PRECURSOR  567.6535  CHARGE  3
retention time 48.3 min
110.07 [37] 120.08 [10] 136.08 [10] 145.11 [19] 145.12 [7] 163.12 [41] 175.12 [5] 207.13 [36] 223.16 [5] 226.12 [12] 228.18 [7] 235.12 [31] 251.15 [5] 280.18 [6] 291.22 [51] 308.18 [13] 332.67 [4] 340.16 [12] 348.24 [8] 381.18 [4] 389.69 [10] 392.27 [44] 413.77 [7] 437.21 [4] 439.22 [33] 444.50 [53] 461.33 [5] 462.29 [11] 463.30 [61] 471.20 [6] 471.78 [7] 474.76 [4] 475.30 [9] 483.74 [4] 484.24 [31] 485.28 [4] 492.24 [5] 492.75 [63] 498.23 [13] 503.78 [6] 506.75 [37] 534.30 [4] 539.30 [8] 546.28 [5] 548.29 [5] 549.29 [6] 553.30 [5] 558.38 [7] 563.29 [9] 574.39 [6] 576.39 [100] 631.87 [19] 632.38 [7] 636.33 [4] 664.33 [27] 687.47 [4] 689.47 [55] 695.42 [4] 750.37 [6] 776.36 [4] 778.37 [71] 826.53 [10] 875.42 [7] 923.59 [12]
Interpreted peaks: [(110.07, "immonium H"), (136.08, "immonium Y"), (207.13, "int PH-CO"), (223.16, "int HI-CO"), (226.12, "int PQ"), (235.12, "int PH"), (251.15, "int HI"), (280.18, "a1"), (291.22, "y1"), (308.18, "b1"), (340.16, "int PQN"), (392.27, "y2"), (413.77, "y6 2+"), (437.21, "int PQNP"), (439.22, "b2"), (462.29, "y7 2+"), (463.30, "y3"), (471.20, "int MPQN"), (498.23, "b7-NH3 2+"), (506.75, "b7 2+"), (558.38, "y4-H2O"), (563.29, "b8 2+"), (576.39, "y4"), (631.87, "y10 2+"), (636.33, "a4"), (664.33, "b4"), (689.47, "y5"), (750.37, "a5"), (778.37, "b5"), (826.53, "y6"), (875.42, "b6"), (923.59, "y7")]
Top hit: (+144.10)-YMPQNPHIIATK(+144.10) [99%]
Mods: an iTRAQ 4-plex tag on the N-terminus and an iTRAQ 4-plex tag on K12 | Monoisotopic mass: 1699.9323 Da | Explained intensity: 68% | Bond coverage: 10 of 11 | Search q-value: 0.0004 | Protein's organism: Homo sapiens | Precursor neutral mass: 1699.939 Da

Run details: Sample source (organism): Homo sapiens. The sample: strain: HCT116; material: cells; health: colorectal cancer; itraq mix: metastatic clone (116, 117) vs non-metastatic parent clone (114, 115). Enzyme used for proteolysis: trypsin. These spectra were measured on LTQ Orbitrap Velos.